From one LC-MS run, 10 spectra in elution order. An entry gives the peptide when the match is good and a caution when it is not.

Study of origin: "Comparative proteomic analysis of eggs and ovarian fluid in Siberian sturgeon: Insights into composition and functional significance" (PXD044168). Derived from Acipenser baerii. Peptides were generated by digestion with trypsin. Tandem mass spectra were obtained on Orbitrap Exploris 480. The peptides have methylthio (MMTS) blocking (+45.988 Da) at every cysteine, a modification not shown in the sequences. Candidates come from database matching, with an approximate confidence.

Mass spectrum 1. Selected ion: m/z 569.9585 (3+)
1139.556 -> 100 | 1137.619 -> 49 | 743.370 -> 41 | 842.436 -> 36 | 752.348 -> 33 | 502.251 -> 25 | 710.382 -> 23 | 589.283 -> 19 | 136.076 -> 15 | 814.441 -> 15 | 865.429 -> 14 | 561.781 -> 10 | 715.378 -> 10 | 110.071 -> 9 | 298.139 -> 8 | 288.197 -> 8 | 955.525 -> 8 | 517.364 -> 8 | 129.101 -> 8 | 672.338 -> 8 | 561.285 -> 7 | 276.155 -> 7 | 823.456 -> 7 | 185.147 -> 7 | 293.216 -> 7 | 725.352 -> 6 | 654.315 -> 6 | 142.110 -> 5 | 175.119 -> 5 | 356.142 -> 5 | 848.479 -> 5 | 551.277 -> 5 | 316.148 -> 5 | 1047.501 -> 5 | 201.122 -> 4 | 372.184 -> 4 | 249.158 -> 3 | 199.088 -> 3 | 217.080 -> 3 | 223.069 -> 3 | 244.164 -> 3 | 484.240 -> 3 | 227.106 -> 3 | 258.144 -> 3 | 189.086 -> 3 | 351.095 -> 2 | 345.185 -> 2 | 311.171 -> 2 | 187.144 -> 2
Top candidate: TSRPETAVLYSPEEK via the M+1 peak
Confidence: 50%
Could also be: TSRPETAVIYSPEEK via the M+1 peak, 50%
Peak annotations (top candidate): 129.101 y1-H2O+; 136.076 Y immonium; 189.086 b2+; 258.144 y2-H2O+; 276.155 y2+; 345.185 b3+; 356.142 int. PEE; 372.184 b7++; 484.240 y4-H2O+; 502.251 y4+; 551.277 b10-NH3++; 589.283 y5+; 654.315 b6-H2O+; 672.338 b6+; 715.378 a7+; 725.352 b7-H2O+; 743.370 b7+; 752.348 y6+; 814.441 a8+; 842.436 b8+; 865.429 y7+; 955.525 b9+

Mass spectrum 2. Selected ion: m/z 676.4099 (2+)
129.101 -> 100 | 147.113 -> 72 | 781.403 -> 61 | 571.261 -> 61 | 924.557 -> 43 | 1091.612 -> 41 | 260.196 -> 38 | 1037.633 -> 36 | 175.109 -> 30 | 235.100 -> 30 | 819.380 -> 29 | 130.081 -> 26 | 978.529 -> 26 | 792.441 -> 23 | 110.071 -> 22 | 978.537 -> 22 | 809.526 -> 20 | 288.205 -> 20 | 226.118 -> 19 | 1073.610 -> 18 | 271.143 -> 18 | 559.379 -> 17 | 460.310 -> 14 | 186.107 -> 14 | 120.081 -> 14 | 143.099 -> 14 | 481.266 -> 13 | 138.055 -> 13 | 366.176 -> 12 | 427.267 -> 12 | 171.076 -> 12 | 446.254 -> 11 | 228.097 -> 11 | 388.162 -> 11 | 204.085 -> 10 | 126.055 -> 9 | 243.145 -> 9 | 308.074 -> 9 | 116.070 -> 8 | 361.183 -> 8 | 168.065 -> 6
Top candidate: ANKLDHIVSIIK via the M+1 peak
Confidence: 99%
Modified residues: none; Calculated mass: 1349.8031 Da; Protein match: type I protein arginine methyltransferase (AOXY_G31678, A0AAD8FSA2); Protein positions: 112-123
Peak annotations: 110.071 H immonium; 129.101 y1-H2O+; 147.113 y1+; 243.145 int. NK; 260.196 y2+; 366.176 int. LDH; 427.267 b4+; 446.254 b8++; 460.310 y4+; 481.266 b9-NH3++; 559.379 y5+; 792.441 b7+; 809.526 y7+; 924.557 y8+; 978.537 b9+; 1037.633 y9+; 1073.610 b10-H2O+; 1091.612 b10+

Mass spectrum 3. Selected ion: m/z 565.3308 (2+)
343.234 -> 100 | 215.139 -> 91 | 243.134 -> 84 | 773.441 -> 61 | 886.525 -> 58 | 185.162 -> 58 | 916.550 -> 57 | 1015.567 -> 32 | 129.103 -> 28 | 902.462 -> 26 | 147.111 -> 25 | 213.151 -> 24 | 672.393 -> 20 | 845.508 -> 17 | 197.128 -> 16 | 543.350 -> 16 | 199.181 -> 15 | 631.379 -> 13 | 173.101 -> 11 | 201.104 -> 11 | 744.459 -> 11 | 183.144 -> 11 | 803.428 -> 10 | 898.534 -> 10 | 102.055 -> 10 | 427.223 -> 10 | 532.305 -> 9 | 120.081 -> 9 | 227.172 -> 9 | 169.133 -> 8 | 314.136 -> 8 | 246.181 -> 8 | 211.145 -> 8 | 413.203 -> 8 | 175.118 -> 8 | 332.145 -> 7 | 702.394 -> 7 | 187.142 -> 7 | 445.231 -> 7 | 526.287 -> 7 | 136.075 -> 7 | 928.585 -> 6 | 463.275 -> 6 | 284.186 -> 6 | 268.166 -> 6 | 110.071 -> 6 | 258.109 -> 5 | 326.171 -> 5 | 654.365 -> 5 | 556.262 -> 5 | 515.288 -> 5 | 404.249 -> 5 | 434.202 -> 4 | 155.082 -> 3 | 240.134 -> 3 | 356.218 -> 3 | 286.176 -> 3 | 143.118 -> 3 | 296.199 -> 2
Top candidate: IEITETVPVK via the M+1 peak
Confidence: 99%
Modified residues: none; Calculated mass: 1127.6438 Da; Protein match: Zona pellucida sperm-binding protein 4-like (ZP4, A0AAD8CFI5); Protein positions: 81-90
Peak annotations: 102.055 E immonium; 129.103 y1-H2O+; 147.111 y1+; 169.133 int. VP-CO; 197.128 int. VP; 215.139 a2+; 243.134 b2+; 246.181 y2+; 296.199 int. VPV; 314.136 int. TET-H2O; 332.145 int. TET; 343.234 y3+; 356.218 b3+; 445.231 int. ITET; 543.350 y5+; 672.393 y6+; 773.441 y7+; 886.525 y8+; 1015.567 y9+

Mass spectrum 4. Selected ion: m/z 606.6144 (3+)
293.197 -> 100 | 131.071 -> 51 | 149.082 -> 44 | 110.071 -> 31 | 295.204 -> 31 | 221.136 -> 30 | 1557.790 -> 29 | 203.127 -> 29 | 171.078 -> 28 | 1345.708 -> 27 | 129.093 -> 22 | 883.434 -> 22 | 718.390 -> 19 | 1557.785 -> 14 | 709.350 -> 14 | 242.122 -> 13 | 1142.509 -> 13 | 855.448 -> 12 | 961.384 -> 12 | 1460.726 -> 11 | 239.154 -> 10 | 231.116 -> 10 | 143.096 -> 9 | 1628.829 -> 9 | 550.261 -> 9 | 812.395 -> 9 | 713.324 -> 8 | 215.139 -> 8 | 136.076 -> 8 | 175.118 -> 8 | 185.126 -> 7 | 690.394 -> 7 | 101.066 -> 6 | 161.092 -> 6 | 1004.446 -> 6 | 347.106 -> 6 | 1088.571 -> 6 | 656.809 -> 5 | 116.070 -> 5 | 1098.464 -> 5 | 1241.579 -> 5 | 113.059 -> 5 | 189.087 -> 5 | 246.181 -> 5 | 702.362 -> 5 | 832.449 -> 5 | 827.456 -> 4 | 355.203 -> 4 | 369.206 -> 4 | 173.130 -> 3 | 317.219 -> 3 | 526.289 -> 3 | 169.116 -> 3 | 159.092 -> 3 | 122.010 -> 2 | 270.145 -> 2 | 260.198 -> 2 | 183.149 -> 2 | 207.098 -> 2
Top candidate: RVDVTFHCVYPYDR via the M+2 peak
Confidence: 90%
Modified residues: only the fixed ones; Calculated mass: 1814.8232 Da
Peak annotations: 110.071 H immonium; 136.076 Y immonium; 175.118 y1+; 239.154 b2-NH3+; 550.261 y4+; 690.394 a6+; 713.324 y5+; 718.390 b6+; 812.395 y6+; 827.456 a7+; 855.448 b7+; 961.384 y7+; 1004.446 b8+; 1098.464 y8+

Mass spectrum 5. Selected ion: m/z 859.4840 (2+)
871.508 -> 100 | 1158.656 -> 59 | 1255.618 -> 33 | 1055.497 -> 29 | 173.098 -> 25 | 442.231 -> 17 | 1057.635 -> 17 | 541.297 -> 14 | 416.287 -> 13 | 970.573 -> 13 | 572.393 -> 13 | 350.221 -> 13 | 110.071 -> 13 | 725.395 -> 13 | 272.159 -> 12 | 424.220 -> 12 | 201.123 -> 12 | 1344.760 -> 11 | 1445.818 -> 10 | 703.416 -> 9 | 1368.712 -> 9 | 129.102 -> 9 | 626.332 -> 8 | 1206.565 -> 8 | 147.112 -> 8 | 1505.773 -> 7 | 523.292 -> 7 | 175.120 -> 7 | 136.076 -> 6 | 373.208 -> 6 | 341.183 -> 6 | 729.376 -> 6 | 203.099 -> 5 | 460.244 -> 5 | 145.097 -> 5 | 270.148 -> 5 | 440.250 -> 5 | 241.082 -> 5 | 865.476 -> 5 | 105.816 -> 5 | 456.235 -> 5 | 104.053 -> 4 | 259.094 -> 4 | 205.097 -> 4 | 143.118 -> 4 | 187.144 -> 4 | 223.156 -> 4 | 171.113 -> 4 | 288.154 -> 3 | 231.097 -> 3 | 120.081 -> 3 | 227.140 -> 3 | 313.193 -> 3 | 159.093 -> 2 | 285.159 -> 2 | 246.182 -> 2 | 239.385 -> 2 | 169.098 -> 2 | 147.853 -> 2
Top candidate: TAVTSVTSVPAMGVGLVK via the M+1 peak
Confidence: 99%
Modified residues: none; Calculated mass: 1715.9492 Da
Peak annotations: 104.053 M immonium; 129.102 y1-H2O+; 143.118 int. AV-CO; 145.097 a2+; 147.112 y1+; 169.098 int. PA; 171.113 int. AV; 201.123 int. VT; 246.182 y2+; 270.148 int. VTS-H2O; 272.159 b3+; 288.154 int. VTS; 373.208 b4+; 416.287 y4+; 442.231 b5-H2O+; 460.244 b5+; 541.297 b6-H2O+; 703.416 y7+; 729.376 b8-H2O+; 871.508 y9+; 970.573 y10+; 1158.656 y12+; 1344.760 y14+; 1445.818 y15+

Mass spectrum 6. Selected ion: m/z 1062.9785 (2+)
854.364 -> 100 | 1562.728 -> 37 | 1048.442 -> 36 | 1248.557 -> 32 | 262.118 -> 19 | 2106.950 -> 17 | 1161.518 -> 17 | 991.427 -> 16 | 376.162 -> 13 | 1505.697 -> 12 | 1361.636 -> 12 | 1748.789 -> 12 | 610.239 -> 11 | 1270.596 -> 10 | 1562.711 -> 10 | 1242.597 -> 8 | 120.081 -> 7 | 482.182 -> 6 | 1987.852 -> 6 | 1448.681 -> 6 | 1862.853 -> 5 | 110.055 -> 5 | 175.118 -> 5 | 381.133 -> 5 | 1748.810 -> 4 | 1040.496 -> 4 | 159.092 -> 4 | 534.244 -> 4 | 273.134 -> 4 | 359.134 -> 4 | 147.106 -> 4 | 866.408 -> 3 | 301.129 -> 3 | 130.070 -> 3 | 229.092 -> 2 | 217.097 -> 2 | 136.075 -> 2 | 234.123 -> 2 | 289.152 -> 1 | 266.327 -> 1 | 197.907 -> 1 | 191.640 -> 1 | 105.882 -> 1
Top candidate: FNNWGGSLSLGHPFGATGCR via the M+1 peak
Confidence: 99%
Modified residues: only the fixed ones; Calculated mass: 2122.9465 Da
Peak annotations: 120.081 F immonium; 159.092 W immonium; 175.118 y1+; 229.092 int. NN; 234.123 a2+; 262.118 b2+; 273.134 int. NW-CO; 301.129 int. NW; 359.134 b3-NH3+; 376.162 b3+; 381.133 y3+; 482.182 y4+; 610.239 y6+; 854.364 y8+; 991.427 y9+; 1048.442 y10+; 1161.518 y11+; 1242.597 a12+; 1248.557 y12+; 1270.596 b12+; 1361.636 y13+; 1448.681 y14+; 1505.697 y15+; 1562.728 y16+; 1748.789 y17+; 1862.853 y18+

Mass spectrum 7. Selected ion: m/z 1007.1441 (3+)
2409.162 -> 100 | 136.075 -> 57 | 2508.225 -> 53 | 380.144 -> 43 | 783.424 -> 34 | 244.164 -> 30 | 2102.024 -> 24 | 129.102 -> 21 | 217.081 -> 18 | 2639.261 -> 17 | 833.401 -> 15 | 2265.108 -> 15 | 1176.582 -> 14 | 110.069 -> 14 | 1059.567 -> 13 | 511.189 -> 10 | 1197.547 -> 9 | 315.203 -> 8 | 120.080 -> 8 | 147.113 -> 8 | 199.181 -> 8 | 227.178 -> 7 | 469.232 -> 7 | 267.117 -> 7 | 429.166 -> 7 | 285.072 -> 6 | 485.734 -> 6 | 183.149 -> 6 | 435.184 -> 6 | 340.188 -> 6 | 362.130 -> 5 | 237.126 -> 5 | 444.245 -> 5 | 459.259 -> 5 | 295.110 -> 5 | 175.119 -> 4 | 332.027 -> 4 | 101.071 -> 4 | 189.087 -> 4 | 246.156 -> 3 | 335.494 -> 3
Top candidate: TDYMVGSYGPRPEEYEFLTPLEEAPK via the M+1 peak
Confidence: 90%
Modified residues: none; Calculated mass: 3017.4005 Da
Peak annotations: 120.080 F immonium; 129.102 y1-H2O+; 136.075 Y immonium; 147.113 y1+; 189.087 a2+; 217.081 b2+; 244.164 y2+; 267.117 int. YM-CO; 295.110 int. YM; 315.203 y3+; 340.188 int. PLE; 362.130 b3-H2O+; 380.144 b3+; 444.245 y4+; 459.259 int. FLTP; 469.232 int. PLEE; 511.189 b4+; 783.424 y7+; 1176.582 y20++; 2102.024 y18+; 2265.108 y19+; 2409.162 y21+; 2508.225 y22+; 2639.261 y23+

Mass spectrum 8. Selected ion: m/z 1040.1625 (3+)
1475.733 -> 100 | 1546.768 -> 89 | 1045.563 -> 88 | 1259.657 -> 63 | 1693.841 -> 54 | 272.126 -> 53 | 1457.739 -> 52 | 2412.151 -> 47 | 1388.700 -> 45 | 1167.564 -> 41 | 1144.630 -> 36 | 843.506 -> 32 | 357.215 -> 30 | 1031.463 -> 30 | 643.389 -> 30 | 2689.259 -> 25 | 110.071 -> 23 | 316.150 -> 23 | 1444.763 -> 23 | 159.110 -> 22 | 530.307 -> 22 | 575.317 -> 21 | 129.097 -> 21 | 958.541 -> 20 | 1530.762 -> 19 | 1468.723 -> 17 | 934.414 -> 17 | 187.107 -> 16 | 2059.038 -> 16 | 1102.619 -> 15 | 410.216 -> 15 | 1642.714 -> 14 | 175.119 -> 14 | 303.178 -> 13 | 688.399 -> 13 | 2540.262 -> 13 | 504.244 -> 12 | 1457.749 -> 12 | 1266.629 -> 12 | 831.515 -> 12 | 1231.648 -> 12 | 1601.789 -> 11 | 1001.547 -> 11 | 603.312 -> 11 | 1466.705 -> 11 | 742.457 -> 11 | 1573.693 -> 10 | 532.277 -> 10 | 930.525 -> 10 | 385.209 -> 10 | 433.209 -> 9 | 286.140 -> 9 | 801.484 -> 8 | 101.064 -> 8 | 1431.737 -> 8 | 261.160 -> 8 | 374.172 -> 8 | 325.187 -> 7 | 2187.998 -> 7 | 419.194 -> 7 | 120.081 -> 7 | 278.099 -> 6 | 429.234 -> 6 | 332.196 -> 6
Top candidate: SVELCKPAGVHVCTGSPEETAEILGTLER via the M+1 peak
Confidence: 99%
Modified residues: only the fixed ones; Calculated mass: 3116.4651 Da; Protein match: phosphoenolpyruvate carboxykinase (GTP) (A0A0C4FY41); Protein positions: 48-76
Peak annotations: 110.071 H immonium; 159.110 a2+; 175.119 y1+; 187.107 b2+; 316.150 b3+; 325.187 int. PAGV; 429.234 b4+; 575.317 y5+; 688.399 y6+; 801.484 y7+; 930.525 y8+; 1102.619 y10+; 1167.564 b11+; 1231.648 y11+; 1266.629 b12+; 1457.749 y13+; 1573.693 b15+; 1601.789 y15+; 1642.714 b16-H2O+; 2412.151 y23+; 2540.262 y24+; 2689.259 y25+

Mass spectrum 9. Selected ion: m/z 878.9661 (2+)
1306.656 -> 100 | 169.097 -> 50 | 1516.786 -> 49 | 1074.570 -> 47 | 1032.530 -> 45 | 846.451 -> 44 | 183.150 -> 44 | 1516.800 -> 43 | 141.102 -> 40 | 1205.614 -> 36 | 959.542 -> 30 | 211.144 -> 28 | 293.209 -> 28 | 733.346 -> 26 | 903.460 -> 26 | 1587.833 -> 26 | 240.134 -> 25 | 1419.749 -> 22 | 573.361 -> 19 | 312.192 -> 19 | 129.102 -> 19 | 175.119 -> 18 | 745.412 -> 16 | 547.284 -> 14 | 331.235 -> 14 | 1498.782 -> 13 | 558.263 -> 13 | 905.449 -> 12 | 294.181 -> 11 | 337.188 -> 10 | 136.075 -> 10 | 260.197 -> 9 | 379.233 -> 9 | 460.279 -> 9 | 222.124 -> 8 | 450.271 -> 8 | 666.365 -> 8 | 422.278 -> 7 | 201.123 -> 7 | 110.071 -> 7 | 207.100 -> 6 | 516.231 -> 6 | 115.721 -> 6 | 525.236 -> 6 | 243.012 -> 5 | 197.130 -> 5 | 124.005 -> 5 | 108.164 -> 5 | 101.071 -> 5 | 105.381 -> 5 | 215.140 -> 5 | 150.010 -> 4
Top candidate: APAPITMDLTGDLEALK via the M+1 peak
Confidence: 99%
Modified residues: none; Calculated mass: 1754.9124 Da; Protein match: Rho GDP-dissociation inhibitor 2-like isoform X1 (ARHGDIB, A0AAD8G6F1); Protein positions: 101-117
Peak annotations: 129.102 y1-H2O+; 141.102 a2+; 169.097 b2+; 183.150 int. PI-CO; 197.130 int. IT-H2O; 211.144 int. PI; 215.140 int. IT; 222.124 b3-H2O+; 240.134 b3+; 260.197 y2+; 294.181 int. PIT-H2O; 312.192 int. PIT; 331.235 y3+; 337.188 b4+; 379.233 int. PAPI; 422.278 a5+; 450.271 b5+; 460.279 y4+; 558.263 int. PITMD; 573.361 y5+; 745.412 y7+; 846.451 y8+; 959.542 y9+; 1074.570 y10+; 1205.614 y11+; 1306.656 y12+; 1419.749 y13+; 1498.782 y14-H2O+; 1516.786 y14+; 1587.833 y15+

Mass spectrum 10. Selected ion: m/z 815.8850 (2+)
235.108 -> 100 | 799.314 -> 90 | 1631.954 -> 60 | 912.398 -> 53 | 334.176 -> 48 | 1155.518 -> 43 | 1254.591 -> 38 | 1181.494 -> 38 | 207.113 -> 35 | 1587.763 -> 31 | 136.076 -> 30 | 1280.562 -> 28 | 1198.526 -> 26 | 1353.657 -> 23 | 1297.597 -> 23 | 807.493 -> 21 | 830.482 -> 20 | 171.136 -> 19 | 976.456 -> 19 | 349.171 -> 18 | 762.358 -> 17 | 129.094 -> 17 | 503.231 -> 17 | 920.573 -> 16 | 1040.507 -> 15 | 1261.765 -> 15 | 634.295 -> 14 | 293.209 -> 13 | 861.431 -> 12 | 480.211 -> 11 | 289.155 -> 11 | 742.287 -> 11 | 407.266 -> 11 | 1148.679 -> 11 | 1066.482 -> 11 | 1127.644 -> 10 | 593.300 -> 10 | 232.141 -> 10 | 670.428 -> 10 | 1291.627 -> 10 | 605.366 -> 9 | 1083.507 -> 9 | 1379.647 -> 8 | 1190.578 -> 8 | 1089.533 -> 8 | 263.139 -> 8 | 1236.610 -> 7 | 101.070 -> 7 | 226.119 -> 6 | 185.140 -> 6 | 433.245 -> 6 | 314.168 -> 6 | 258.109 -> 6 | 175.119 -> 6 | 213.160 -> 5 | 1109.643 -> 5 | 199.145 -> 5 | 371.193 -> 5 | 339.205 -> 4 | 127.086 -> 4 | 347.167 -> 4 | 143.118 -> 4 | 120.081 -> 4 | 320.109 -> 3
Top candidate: YAVVDK[Carbamyl]LGCLMDSK
Confidence: 90%
Modified residues: carbamylation on K6; Calculated mass: 1629.7565 Da; Error: -0.6 ppm
Peak annotations: 136.076 Y immonium; 199.145 int. VV; 207.113 a2+; 235.108 b2+; 314.168 int. VVD; 320.109 int. LGC; 334.176 b3+; 349.171 y3+; 433.245 b4+; 480.211 y4+; 593.300 y5+; 742.287 y6+; 799.314 y7+; 912.398 y8+; 1066.482 y9-NH3+; 1083.507 y9+; 1181.494 y10-NH3+; 1198.526 y10+; 1280.562 y11-NH3+; 1297.597 y11+; 1379.647 y12-NH3+